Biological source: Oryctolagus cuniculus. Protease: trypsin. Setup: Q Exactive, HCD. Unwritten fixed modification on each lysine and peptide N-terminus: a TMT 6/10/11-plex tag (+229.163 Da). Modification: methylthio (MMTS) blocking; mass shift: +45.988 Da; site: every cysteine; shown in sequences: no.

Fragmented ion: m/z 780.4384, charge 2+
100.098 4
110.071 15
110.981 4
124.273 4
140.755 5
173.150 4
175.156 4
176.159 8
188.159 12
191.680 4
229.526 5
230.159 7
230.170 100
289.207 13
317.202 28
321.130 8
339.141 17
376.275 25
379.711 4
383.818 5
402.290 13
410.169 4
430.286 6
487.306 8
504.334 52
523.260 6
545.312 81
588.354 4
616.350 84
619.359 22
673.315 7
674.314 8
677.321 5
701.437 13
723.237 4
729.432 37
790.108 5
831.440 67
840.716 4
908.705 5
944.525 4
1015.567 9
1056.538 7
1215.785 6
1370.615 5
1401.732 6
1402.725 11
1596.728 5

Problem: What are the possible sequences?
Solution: SIDAIPDN[Deamidated]QK
P(correct): 99%
Other contenders: none found

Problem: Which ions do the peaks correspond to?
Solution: intact tag (230.170), a(1) (289.207), b(1) (317.202), y(1) (376.275), a(2) (402.290), b(2) (430.286), y(2)-NH3 (487.306), y(2) (504.334), b(3) (545.312), a(4) (588.354), b(4) (616.350), y(3) (619.359), a(5) (701.437), b(5) (729.432), y(5) (831.440), y(6) (944.525), y(7) (1015.567), b(8) (1056.538)